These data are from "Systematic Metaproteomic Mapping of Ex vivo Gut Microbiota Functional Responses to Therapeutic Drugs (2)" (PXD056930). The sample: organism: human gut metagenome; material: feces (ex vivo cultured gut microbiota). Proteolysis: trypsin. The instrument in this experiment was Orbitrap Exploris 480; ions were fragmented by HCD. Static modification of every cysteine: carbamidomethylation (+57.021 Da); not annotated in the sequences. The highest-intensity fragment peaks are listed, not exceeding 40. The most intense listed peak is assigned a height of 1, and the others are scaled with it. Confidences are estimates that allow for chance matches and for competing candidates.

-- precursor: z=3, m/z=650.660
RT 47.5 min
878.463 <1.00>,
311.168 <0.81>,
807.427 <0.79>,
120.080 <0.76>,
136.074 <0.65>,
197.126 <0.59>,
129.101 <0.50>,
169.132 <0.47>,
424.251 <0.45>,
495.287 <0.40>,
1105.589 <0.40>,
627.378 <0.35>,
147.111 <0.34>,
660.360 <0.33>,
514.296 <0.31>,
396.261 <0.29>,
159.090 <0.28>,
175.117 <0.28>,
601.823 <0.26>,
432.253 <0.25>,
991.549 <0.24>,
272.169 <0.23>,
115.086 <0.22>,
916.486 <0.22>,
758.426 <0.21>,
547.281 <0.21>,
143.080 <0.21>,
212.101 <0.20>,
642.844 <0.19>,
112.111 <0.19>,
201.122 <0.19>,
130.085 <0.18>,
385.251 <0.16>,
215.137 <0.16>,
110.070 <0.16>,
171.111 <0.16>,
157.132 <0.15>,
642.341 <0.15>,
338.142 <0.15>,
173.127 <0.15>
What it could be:
1. AAGSDLQYEVGTMIEIPR, 0.90
Molecular formula: C84H136N22O29S; Explained intensity: 21%
Fragment matches: a2 at 115.09 | Imm-Y at 136.07 | b2 at 143.08 | y1 at 175.12 | y2 at 272.17 | y3 at 385.25 | y4 at 514.30 | y5 at 627.38 | y6 at 758.43 | y8 at 916.49